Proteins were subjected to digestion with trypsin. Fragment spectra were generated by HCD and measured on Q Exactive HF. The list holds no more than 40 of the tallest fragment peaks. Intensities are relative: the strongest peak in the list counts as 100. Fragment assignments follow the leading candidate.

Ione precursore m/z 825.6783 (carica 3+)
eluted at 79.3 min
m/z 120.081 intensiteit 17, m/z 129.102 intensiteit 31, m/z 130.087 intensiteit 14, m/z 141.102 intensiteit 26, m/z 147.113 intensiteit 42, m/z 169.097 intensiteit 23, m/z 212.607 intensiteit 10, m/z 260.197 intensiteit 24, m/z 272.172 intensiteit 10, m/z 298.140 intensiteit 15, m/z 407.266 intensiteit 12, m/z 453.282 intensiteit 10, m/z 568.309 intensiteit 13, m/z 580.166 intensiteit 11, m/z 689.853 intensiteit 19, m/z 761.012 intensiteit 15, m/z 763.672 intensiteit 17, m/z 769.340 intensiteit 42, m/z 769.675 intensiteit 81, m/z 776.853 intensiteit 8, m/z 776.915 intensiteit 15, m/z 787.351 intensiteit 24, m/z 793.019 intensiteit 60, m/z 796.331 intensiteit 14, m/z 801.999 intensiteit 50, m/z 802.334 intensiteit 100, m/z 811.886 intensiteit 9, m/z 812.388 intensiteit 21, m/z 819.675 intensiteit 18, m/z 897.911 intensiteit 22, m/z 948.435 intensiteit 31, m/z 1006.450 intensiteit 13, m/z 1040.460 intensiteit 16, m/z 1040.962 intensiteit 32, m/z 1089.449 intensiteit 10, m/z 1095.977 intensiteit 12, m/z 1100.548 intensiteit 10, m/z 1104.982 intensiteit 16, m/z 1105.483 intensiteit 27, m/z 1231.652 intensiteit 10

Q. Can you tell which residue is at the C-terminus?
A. K = lysine.

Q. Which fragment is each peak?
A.
147.113: y1 +K
260.197: y2 +L
407.266: y3 +F
568.309: y9^2
689.853: y11^2 +QD
811.886: y13^2 +ED
897.911: y15^2 +GD
948.435: y16^2 +T
1089.449: y18^2 +S[Phospho]D
801.999: y20^3 +PE
169.097: b2 +AP
298.140: b3 +E
580.166: b5 +S[Phospho]D
129.102: y1-18
130.087: y1-17
1040.460: y18-98^2
1104.982: y19-98^2
141.102: a2
793.019: parent-98^3
819.675: parent-18^3
120.081: imm F
802.334: y20^3 iso1
1040.962: y18-98^2 iso1
1105.483: y19-98^2 iso1

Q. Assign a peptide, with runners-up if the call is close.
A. APES[Phospho]DTGDEDQDQERDTVFLK
Posterior probability: 0.98